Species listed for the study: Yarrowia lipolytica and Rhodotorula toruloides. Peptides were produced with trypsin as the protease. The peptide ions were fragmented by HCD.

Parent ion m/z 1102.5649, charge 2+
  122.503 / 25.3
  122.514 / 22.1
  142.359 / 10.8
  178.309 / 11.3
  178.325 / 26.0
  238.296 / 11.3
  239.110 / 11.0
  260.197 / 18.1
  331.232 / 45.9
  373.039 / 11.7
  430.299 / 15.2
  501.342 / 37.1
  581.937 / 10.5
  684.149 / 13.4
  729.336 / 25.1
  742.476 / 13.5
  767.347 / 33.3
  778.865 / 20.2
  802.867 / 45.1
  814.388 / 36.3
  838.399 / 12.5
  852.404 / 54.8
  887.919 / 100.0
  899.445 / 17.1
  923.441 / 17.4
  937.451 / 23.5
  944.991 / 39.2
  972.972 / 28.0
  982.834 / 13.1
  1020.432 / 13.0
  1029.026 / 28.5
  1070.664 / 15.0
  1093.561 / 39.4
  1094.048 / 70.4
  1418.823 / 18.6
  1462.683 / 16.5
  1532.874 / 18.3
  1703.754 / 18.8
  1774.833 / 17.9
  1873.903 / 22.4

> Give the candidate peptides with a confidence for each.
FPAC(+125.05)QGGPHNNTIAAVAVALK, 99%

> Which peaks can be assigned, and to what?
b17 2+ at 887.919 | prec-NH3 2+ at 1094.048 | b16 2+ at 852.404 | y3 at 331.232 | b15 2+ at 802.867 | prec-H2O 2+ at 1093.561 | y18 2+ at 944.991 | y5 at 501.342 | b14 2+ at 767.347 | y20 2+ at 1029.026 | b19 2+ at 972.972 | b18 2+ at 937.451 | b18 at 1873.903 | y14 at 1418.823 | y16 at 1532.874 | y2 at 260.197 | b17 at 1774.833 | y4 at 430.299 | y11 at 1070.664 | y8 at 742.476 | b9 at 1020.432

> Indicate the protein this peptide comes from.
glycine hydroxymethyltransferase (Rt10032_c12g4676, A0A511KJW0, Rhodotorula toruloides), residues 280 to 300 (other genes whose proteins hold it: 2).

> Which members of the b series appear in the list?
b9, b14, b15, b16, b17, b18 and b19.

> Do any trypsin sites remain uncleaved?
No.

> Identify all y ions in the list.
y2, y3, y4, y5, y8, y11, y14, y16, y18 and y20.